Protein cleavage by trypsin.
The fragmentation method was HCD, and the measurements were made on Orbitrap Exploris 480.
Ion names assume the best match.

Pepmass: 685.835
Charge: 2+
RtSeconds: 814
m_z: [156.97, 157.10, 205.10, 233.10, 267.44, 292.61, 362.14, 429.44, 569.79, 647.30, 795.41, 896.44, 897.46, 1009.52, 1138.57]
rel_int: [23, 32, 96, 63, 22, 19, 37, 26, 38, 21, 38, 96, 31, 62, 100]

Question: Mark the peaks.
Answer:
| m/z | ion |
|---|---|
| 795.41 | y6 |
| 896.44 | y7 |
| 1009.52 | y8 |
| 1138.57 | y9 |
| 569.79 | y9++ |
| 233.10 | b2 |
| 362.14 | b3 |
| 647.30 | b6 |
| 205.10 | a2 |

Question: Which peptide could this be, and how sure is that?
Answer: TMELTAERYEK
Confidence in the match: 0.99

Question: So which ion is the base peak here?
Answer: m/z 1138.57 corresponds to y9, i.e. the last 9 residues (ELTAERYEK), charge 1+.

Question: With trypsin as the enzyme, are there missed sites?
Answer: 1, namely after R8.